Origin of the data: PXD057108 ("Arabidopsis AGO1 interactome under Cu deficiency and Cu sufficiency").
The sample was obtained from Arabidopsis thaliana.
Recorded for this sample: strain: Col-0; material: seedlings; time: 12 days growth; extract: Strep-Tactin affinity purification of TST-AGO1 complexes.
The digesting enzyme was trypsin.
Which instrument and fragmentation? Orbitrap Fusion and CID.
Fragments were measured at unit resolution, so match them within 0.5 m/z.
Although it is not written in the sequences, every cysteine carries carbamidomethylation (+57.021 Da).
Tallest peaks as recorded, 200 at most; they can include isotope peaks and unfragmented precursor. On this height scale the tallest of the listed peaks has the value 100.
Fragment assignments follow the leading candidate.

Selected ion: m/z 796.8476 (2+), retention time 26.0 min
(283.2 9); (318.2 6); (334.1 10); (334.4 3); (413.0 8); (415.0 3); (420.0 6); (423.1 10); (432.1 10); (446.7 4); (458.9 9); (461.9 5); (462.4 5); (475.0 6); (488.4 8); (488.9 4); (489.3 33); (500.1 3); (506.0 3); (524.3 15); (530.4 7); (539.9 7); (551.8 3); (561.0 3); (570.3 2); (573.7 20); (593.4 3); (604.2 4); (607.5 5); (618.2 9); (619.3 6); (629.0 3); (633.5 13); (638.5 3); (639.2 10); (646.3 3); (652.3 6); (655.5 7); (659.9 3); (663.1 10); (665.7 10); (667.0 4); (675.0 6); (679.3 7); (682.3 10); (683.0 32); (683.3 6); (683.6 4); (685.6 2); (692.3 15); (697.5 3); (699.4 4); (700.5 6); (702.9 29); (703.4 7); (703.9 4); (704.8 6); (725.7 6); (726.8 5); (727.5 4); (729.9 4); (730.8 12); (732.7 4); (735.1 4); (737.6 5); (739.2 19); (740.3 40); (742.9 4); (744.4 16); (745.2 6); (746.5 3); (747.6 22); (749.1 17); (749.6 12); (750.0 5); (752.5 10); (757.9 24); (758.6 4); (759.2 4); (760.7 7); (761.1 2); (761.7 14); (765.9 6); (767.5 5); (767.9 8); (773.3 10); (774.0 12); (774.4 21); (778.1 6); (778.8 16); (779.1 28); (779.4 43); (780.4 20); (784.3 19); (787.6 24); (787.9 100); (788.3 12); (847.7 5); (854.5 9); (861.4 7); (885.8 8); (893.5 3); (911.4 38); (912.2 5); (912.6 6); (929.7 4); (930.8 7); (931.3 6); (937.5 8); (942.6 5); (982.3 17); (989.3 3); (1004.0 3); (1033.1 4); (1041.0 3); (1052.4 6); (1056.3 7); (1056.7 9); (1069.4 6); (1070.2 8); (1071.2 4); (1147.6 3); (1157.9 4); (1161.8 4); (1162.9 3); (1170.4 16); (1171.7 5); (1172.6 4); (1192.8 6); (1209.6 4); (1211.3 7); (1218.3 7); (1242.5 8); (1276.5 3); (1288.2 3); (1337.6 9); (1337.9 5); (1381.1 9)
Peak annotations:
318.2,y4
432.1,y6 +GG
489.3,y7 +G
652.3,y8 +Y
767.5,y9 +D
854.5,y10 +S
911.4,y11 +G
982.3,y12 +A
1069.4,y13 +S
1170.4,y14 +T
702.9,y16^2+ +YA
423.1,b4
524.3,b5 +T
682.3,b7 +SA
739.2,b8 +G
1218.3,b13
1052.4,y13-NH3
334.1,b3-H2O
787.9,parent-H2O^2+
Putative IDs: {"TSYATSAGSDYGGGGGGK": 0.99}
Modifications: none; Elemental formula: C65H97N19O28; Precursor mass error: +3.5 ppm; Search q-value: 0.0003; Order taken from the database: T1-S2, Y3-A4, G15-K18